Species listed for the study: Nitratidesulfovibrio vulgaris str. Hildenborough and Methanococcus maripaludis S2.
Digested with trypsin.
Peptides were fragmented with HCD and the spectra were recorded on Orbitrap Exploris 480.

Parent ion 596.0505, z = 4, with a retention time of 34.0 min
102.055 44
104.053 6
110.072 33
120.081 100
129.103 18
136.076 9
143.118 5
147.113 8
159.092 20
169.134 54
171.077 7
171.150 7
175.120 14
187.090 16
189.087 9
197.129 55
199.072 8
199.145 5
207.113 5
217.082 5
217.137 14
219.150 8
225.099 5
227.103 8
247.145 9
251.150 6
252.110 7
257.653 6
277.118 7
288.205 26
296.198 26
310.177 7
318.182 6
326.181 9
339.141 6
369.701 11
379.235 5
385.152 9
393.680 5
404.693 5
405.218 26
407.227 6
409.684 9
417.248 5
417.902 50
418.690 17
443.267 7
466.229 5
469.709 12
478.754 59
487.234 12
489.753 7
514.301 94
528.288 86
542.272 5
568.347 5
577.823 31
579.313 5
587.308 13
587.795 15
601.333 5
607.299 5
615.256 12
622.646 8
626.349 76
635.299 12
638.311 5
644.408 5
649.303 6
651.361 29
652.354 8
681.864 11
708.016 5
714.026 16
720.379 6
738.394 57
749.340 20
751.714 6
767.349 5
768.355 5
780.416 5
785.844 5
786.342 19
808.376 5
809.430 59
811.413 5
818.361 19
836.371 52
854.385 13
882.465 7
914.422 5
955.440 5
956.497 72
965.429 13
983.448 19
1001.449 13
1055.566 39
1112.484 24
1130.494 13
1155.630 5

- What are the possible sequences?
  ESWLHNSFEPVVFASHPELR
Estimated probability: 99%

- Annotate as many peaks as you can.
  120.081 immonium F
514.301 y(4)
528.288 y(9)^2
626.349 y(11)^2
956.497 y(8)
809.430 y(7)
478.754 y(8)^2
738.394 y(6)
197.129 int(PV)
169.134 int(PV-CO)
836.371 b(7)-H2O
417.902 y(11)^3
102.055 a(1)
1055.566 y(9)
110.072 immonium H
577.823 y(10)^2
651.361 y(5)
405.218 y(7)^2
288.205 y(2)
296.198 int(PVV)
1112.484 b(9)-H2O
159.092 immonium W
749.340 b(6)-H2O
983.448 b(8)-H2O
418.690 b(7)-H2O^2
175.120 y(1)
1001.449 b(8)
1130.494 b(9)
854.385 b(7)
635.299 b(5)-H2O
369.701 y(6)^2
681.864 y(12)-H2O^2
326.181 y(5)^2
247.145 int(VF)
189.087 a(2)
385.152 b(3)-H2O
227.103 int(EP)
199.072 b(2)-H2O
219.150 int(VF-CO)
622.646 y(16)^3
277.118 int(FE)
171.150 int(VV-CO)
252.110 int(HN)
443.267 int(PVVF)
339.141 int(HNS)
251.150 int(LH)
318.182 int(VFA)
720.379 y(6)-H2O
257.653 y(4)^2
199.145 int(VV)
417.248 y(3)
225.099 int(SH)
217.082 b(2)
601.333 int(PVVFAS)
767.349 b(6)